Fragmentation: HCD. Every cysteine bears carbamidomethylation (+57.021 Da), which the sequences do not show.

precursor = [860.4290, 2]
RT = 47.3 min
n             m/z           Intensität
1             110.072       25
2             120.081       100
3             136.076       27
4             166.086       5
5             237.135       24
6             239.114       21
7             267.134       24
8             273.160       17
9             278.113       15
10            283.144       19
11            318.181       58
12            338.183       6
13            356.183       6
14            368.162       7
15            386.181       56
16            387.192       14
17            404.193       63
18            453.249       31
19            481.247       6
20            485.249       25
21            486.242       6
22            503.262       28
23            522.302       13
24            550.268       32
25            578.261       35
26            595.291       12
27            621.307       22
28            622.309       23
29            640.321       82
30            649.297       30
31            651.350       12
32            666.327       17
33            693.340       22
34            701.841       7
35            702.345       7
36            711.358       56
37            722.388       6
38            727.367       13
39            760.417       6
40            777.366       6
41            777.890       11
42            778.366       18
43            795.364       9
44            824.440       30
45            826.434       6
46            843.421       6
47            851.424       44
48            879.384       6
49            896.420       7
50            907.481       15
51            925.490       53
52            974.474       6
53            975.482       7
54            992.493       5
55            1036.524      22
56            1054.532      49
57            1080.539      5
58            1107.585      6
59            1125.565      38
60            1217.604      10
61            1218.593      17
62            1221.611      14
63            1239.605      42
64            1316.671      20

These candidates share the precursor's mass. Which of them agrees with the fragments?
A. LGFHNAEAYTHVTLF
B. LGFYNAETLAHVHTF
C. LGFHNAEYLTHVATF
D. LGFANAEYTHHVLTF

B (LGFYNAETLAHVHTF). b and y ions matched in the spectrum: 6 for A, 23 for B, 8 for C and 9 for D.

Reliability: 0.99
Matched peaks:
| m/z | ion |
|---|---|
| 166.086 | y1 +F |
| 267.134 | y2 +T |
| 404.193 | y3 +H |
| 503.262 | y4 +V |
| 640.321 | y5 +H |
| 711.358 | y6 +A |
| 824.440 | y7 +L |
| 925.490 | y8 +T |
| 1054.532 | y9 +E |
| 1125.565 | y10 +A |
| 1239.605 | y11 +N |
| 701.841 | y12++ +Y |
| 318.181 | b3 +LGF |
| 481.247 | b4 +Y |
| 595.291 | b5 +N |
| 666.327 | b6 +A |
| 795.364 | b7 +E |
| 896.420 | b8 +T |
| 1080.539 | b10 +LA |
| 1217.604 | b11 +H |
| 1316.671 | b12 +V |
| 727.367 | b13++ +H |
| 777.890 | b14++ +T |
| 386.181 | y3-H2O |
| 485.249 | y4-H2O |
| 622.309 | y5-H2O |
| 693.340 | y6-H2O |
| 907.481 | y8-H2O |
| 1036.524 | y9-H2O |
| 1221.611 | y11-H2O |
| 578.261 | b5-NH3 |
| 649.297 | b6-NH3 |
| 777.366 | b7-H2O |
| 879.384 | b8-NH3 |
| 453.249 | a4 |
| 851.424 | prec-H2O++ |
| 237.135 | internal HV |
| 239.114 | internal HT |
| 278.113 | internal YN |
| 338.183 | internal VHT |
| 368.162 | internal GFY |
| 110.072 | imm H |
| 120.081 | imm F |
| 136.076 | imm Y |
| 702.345 | y12++ isotope |